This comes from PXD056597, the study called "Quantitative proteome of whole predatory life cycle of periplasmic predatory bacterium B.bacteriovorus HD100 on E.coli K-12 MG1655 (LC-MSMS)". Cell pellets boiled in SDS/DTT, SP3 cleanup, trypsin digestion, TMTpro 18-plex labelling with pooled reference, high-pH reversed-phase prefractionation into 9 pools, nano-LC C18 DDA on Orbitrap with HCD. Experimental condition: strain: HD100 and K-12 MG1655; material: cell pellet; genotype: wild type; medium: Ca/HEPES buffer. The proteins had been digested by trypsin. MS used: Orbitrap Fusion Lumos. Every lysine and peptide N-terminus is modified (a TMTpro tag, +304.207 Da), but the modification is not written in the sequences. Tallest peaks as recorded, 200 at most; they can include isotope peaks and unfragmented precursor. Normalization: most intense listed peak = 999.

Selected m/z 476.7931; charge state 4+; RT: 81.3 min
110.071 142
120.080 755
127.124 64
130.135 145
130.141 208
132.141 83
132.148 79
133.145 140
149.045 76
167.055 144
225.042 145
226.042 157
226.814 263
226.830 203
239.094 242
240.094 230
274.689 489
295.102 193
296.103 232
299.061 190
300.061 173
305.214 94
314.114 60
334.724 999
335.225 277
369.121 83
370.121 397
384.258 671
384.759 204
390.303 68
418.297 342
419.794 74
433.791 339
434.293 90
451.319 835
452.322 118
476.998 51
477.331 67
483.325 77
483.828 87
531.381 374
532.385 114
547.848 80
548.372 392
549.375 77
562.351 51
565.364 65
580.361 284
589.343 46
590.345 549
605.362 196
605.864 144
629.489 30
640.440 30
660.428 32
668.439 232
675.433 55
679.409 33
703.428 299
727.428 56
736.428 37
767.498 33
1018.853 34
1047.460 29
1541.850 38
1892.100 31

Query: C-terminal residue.
K = lysine.

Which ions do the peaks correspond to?
451.319 [y1]; 548.372 [y2]; 274.689 [y2++]; 418.297 [b1]; 531.381 [b2]; 668.439 [b3]; 334.724 [b3++]; 384.258 [b4++]; 433.791 [b5++]; 483.325 [b6++]; 547.848 [b7++]; 605.362 [b8++]; 390.303 [a1]; 640.440 [a3]; 110.071 [immonium H]; 120.080 [immonium F]; 305.214 [intact tag]; 127.124 [reporter]; 130.135 [reporter]; 130.141 [reporter]; 132.141 [reporter]; 132.148 [reporter]; 133.145 [reporter]; 335.225 [b3++ M+1]; 384.759 [b4++ M+1]; 434.293 [b5++ M+1]; 452.322 [y1 M+1]; 483.828 [b6++ M+1]; 532.385 [b2 M+1]; 549.375 [y2 M+1]; 605.864 [b8++ M+1]

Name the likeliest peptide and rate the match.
{"IIHVVVEDFPK": 0.99}

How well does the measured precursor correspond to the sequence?
The calculated m/z equals 476.7930; accordingly, the error equals +0.3 ppm.

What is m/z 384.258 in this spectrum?
The ion observed at m/z 384.258 is b4++. It represents the first 4 residues (IIHV), charge 2+.

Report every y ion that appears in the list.
y1 and y2.

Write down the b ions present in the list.
b1, b2, b3, b4, b5, b6, b7 and b8.